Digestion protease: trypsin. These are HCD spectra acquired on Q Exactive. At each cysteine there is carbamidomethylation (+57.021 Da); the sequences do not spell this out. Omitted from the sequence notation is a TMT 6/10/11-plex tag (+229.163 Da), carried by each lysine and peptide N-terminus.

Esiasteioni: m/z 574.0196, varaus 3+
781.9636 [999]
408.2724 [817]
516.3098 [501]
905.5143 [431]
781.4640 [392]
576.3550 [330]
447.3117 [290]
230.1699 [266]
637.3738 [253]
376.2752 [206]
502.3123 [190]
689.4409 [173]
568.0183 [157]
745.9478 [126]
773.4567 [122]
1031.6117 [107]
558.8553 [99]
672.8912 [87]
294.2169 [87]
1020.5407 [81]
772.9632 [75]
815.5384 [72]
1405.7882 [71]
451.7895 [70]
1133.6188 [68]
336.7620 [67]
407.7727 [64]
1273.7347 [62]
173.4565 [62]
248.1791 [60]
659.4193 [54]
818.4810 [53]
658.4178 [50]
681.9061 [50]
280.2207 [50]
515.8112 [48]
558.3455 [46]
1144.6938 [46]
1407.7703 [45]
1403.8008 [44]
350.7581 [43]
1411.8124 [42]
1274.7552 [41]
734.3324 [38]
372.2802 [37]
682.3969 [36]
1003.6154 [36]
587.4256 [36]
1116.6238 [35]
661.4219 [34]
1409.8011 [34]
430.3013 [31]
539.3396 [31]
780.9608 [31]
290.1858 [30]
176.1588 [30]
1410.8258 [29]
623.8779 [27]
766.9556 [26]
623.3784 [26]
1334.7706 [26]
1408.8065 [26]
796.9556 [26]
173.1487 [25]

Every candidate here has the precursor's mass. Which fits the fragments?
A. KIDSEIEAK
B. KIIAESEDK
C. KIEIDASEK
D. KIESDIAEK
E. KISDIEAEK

Answer: A (KIDSEIEAK).

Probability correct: 0.99
Annotation: 230.1699: tag ion, 294.2169: b1(2+), 350.7581: b2(2+), 376.2752: y1, 408.2724: b3(2+), 447.3117: y2, 451.7895: b4(2+), 516.3098: b5(2+), 558.3455: y3-H2O, 568.0183: p-H2O(3+), 576.3550: y3, 587.4256: b1, 637.3738: b7(2+), 672.8912: b8(2+), 689.4409: y4, 815.5384: b3, 818.4810: y5, 905.5143: y6, 1003.6154: a5, 1020.5407: y7, 1031.6117: b5, 1133.6188: y8, 1144.6938: b6, 1273.7347: b7